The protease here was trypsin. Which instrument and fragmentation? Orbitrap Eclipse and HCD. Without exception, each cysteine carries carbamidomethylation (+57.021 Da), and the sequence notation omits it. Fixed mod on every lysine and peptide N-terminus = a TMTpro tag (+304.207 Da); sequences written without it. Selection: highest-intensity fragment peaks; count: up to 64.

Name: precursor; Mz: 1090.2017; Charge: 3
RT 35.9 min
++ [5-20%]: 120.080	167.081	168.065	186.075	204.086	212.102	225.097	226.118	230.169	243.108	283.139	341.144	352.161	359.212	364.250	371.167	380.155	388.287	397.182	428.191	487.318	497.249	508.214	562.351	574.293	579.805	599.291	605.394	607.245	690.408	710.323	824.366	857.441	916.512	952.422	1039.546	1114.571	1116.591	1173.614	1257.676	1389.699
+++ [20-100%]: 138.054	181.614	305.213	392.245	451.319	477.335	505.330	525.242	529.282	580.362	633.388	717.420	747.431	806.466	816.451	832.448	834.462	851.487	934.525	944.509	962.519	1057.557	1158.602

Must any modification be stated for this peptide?
Yes, the peptide carries phosphorylation on S12.

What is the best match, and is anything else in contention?
  SIQGGSQPGGFS[Phospho]PGQNQVTPQDHEK - 0.99

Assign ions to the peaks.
{"962.519": "b7", "1057.557": "y6", "392.245": "b1", "717.420": "y3", "451.319": "y1", "633.388": "b3", "505.330": "b2", "580.362": "y2", "834.462": "b6", "944.509": "b7-18", "747.431": "b5", "529.282": "y6^2", "832.448": "y4", "934.525": "a7", "1158.602": "y7", "305.213": "whole tag", "816.451": "b6-18", "525.242": "internal PGQNQ", "806.466": "a6", "477.335": "a2", "341.144": "internal PQD", "243.108": "internal QN", "1173.614": "b10", "690.408": "b4", "487.318": "b2-18", "120.080": "imm F", "283.139": "internal QPG", "607.245": "internal PQDHE", "579.805": "y7^2", "562.351": "y2-18", "1257.676": "y8", "226.118": "internal QP", "1039.546": "y6-18", "359.212": "y3^2", "397.182": "internal PGQN", "605.394": "a3", "1389.699": "b12-98", "371.167": "internal QNQ", "212.102": "internal PGG", "364.250": "a1", "1116.591": "b9"}

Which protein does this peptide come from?
Cleavage stimulation factor subunit 2 (CSTF2, P33240), residues 513 to 537.

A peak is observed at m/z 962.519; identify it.
Peak at m/z 962.519, assigned b7: the first 7 residues (SIQGGSQ), charge 1+.

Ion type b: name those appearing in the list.
b1, b2, b3, b4, b5, b6, b7, b9 and b10.